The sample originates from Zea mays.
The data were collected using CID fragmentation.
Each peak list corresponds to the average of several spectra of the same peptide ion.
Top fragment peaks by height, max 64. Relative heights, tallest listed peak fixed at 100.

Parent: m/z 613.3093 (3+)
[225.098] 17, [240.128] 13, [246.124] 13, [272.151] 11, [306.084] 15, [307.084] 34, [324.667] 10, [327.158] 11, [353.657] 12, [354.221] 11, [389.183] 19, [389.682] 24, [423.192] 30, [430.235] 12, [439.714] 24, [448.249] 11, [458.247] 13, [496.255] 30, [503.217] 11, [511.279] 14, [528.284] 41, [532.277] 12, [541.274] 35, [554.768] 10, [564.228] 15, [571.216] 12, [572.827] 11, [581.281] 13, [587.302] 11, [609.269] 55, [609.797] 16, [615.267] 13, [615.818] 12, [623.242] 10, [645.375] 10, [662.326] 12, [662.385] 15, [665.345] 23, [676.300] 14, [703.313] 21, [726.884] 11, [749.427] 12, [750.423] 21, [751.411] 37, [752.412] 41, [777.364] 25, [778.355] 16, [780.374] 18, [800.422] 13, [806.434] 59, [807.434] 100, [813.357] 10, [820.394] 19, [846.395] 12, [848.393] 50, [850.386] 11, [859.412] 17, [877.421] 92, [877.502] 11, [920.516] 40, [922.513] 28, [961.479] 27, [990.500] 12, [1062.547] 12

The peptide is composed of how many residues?
The peptide has 16 residues.

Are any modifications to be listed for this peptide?
No modification to report.

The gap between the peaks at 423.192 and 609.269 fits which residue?
The gap is 186.077, which matches tryptophan (W), residue mass 186.079.

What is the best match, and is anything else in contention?
HDAVWPAALPDHPFHK (0.99)

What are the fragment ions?
a2+ (225.098), int PAA (240.128), y5-NH3++ (324.667), b6++ (353.657), b7++ (389.183), b4+ (423.192), y4+ (528.284), a5+ (581.281), b5+ (609.269), y5+ (665.345), b7+ (777.364), b7+ iso1 (778.355), y6+ (780.374), a8+ (820.394), b15++ (846.395), b8+ (848.393), y7-H2O+ (859.412), y7+ (877.421), b9+ (961.479), y8+ (990.500)

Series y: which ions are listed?
y4, y5, y6, y7 and y8.

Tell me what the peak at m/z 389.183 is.
At m/z 389.183: b7++, corresponding to the first 7 residues (HDAVWPA), charge 2+.

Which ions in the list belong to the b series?
b4, b5, b6, b7, b8, b9 and b15.